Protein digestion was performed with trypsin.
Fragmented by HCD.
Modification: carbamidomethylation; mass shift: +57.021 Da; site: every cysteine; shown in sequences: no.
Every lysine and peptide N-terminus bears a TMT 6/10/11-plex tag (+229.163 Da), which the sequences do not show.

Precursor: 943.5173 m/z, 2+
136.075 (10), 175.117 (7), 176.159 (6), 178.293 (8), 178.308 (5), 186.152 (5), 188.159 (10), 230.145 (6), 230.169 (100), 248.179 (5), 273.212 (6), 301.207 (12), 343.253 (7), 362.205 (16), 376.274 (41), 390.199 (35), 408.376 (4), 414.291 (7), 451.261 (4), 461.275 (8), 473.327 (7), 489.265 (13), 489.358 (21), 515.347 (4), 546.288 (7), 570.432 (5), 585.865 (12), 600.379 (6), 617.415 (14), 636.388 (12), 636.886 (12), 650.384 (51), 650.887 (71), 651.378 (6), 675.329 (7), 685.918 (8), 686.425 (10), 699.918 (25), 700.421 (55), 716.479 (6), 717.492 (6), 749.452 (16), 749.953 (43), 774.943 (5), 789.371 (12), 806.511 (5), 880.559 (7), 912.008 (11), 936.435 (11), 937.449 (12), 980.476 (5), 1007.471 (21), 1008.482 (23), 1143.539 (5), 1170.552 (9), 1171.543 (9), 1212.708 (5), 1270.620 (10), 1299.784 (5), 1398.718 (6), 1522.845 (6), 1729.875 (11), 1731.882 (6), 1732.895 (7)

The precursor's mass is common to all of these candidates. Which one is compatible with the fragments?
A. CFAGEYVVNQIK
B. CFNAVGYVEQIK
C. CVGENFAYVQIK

C, that is, CVGENFAYVQIK. The number of matched b and y ions is 4 for A, 4 for B and 12 for C.

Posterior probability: 99%
Annotation:
mz,ion
376.274,y1+
489.358,y2+
617.415,y3+
716.479,y4+
390.199,b1+
489.265,b2+
546.288,b3+
675.329,b4+
789.371,b5+
936.435,b6+
1007.471,b7+
1170.552,b8+
362.205,a1+
461.275,a2+
136.075,immonium Y
230.169,cleaved tag
1008.482,b7+ 13C